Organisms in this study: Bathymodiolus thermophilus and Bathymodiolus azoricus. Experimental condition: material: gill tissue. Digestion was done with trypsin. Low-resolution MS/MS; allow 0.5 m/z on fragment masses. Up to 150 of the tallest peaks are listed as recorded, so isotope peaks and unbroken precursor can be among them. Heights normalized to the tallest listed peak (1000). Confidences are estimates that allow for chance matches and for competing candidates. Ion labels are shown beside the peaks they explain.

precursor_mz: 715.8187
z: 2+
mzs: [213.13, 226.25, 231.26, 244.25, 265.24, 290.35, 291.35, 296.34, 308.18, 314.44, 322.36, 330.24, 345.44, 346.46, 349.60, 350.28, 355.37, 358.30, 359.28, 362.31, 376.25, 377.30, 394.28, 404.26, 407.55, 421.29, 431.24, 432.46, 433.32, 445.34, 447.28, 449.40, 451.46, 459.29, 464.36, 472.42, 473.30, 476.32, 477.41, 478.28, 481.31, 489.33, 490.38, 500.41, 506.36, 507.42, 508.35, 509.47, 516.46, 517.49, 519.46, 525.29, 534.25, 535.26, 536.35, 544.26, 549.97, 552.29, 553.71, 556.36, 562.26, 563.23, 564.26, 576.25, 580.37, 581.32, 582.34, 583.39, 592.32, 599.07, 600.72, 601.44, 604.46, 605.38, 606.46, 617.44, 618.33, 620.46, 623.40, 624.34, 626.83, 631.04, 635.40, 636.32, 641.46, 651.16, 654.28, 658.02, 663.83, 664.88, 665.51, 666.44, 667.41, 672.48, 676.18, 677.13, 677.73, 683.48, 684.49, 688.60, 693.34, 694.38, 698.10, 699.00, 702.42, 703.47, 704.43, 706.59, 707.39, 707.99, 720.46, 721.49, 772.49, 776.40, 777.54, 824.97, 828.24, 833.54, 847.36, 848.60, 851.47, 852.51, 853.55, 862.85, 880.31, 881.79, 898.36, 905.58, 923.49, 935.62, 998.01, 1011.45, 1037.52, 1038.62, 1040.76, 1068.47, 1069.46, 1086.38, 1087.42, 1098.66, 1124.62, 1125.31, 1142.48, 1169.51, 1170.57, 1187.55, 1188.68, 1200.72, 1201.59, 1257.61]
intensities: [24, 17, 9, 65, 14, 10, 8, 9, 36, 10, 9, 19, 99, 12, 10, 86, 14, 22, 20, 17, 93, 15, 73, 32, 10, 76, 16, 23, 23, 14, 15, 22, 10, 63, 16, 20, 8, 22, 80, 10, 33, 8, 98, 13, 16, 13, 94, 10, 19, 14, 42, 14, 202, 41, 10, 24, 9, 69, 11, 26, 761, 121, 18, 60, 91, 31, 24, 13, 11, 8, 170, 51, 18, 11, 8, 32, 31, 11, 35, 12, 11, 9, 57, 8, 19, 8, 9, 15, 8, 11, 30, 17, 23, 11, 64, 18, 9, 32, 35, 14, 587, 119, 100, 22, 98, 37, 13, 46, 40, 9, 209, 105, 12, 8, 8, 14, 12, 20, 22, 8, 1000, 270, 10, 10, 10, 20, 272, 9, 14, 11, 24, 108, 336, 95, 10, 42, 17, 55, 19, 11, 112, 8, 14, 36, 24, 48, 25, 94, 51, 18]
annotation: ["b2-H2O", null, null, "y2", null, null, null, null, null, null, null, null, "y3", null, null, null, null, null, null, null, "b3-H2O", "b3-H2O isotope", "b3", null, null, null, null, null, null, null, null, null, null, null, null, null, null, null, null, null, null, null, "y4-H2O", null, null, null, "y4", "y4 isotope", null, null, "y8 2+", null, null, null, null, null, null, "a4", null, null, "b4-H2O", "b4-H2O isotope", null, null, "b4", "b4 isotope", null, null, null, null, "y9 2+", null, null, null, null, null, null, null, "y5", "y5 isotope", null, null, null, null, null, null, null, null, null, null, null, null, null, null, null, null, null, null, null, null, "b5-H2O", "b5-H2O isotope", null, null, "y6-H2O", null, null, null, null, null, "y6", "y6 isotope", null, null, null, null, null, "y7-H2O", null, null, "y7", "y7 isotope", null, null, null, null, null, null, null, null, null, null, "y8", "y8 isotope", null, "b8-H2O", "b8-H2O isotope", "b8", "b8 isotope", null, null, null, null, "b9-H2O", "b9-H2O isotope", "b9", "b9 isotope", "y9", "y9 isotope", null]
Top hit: ETYWMPDYTPK (confident, 99%)
Elemental formula: C67H91N13O20S
Theoretical neutral mass: 1429.6224 Da
Error: +0.3 ppm
Bond coverage: 8 of 10
Measured neutral mass: 1429.623 Da
Stretches of unproven order: E1-T2, P10-K11